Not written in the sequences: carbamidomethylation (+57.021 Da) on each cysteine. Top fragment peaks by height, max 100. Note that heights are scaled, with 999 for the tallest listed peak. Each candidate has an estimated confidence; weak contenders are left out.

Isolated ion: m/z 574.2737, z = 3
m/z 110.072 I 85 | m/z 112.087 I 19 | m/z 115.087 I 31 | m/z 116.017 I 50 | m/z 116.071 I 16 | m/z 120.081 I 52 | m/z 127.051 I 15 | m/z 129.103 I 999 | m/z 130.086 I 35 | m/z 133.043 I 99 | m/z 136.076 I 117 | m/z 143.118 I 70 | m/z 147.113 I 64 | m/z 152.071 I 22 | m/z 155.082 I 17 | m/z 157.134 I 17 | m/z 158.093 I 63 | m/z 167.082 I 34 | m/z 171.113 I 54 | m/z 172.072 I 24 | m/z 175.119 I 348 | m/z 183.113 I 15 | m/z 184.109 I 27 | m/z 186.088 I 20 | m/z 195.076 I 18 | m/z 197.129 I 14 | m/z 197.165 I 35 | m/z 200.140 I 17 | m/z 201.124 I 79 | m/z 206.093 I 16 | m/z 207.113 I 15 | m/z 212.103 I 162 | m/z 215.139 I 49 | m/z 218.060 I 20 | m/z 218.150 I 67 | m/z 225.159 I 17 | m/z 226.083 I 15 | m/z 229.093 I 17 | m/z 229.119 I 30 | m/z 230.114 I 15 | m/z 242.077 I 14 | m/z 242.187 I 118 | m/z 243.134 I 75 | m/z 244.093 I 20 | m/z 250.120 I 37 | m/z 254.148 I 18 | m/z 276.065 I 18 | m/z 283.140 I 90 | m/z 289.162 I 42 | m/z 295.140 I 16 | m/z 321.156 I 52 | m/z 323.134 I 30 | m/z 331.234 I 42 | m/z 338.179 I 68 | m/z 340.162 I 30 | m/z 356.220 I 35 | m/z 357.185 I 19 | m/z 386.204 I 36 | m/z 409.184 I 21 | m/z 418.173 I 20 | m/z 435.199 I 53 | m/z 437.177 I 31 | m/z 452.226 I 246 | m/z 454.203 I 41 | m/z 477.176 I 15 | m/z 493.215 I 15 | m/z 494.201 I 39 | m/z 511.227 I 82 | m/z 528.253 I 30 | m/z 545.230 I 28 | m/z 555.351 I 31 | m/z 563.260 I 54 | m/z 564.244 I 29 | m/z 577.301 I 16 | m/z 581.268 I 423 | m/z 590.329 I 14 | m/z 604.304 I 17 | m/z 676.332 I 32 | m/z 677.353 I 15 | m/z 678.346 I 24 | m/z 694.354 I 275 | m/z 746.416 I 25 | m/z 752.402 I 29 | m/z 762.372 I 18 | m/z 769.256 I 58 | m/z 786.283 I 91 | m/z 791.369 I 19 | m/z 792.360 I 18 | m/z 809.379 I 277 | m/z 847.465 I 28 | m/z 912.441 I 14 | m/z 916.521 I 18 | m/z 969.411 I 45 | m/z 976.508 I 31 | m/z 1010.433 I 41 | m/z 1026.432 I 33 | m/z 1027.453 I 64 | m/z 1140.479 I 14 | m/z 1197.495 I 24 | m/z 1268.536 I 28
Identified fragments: y(1) 175.119, y(2) 338.179, y(3) 452.226, y(4) 581.268, y(5) 694.354, y(6) 809.379, y(7) 969.411, y(8) 1026.432, y(9) 1140.479, y(10) 1197.495, y(11) 1268.536, b(2) 242.187, b(8) 752.402, b(9) 912.441, b(10) 1027.453, y(1)-NH3 158.093, y(2)-NH3 321.156, y(3)-NH3 435.199, y(4)-H2O 563.260, y(4)-NH3 564.244, y(6)-H2O 791.369, y(6)-NH3 792.360, b(2)-NH3 225.159, b(5)-NH3^2+ 254.148, b(10)-NH3 1010.433, internal-GN 172.072, internal-PN-CO 184.109, internal-NA 186.088, internal-DL-CO 201.124, internal-PN 212.103, internal-LE-CO 215.139, internal-GC 218.060, internal-EN-H2O 226.083, internal-GNG 229.093, internal-DL 229.119, internal-LE 243.134, internal-EN 244.093, internal-CD 276.065, internal-PNA 283.140, internal-PNAG 340.162, internal-PNAGN 454.203, internal-PNAGNG 511.227, immonium R-NH3 112.087, immonium C(cam) 133.043, immonium Y 136.076
ID: LKPNAGNGCDLENYR
P(correct): 95%
Modifications: only the fixed ones; Chemical formula: C71H113N23O25S; Theoretical neutral mass: 1719.7999 Da; Bonds covered: 12 of 14; Measured neutral mass: 1719.799 Da

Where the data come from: Species listed for the study: Spodoptera frugiperda and Trichoplusia ni. Conditions of this sample: strain: Sf21; material: cells; extract: tryptic peptides, high pH reversed-phase prefractionated; method: MaxQuant Andromeda peak list, HCD FTMS. Peptides were generated by digestion with trypsin. Where isotope peaks gave a fragment's charge, it was converted to its singly charged m/z.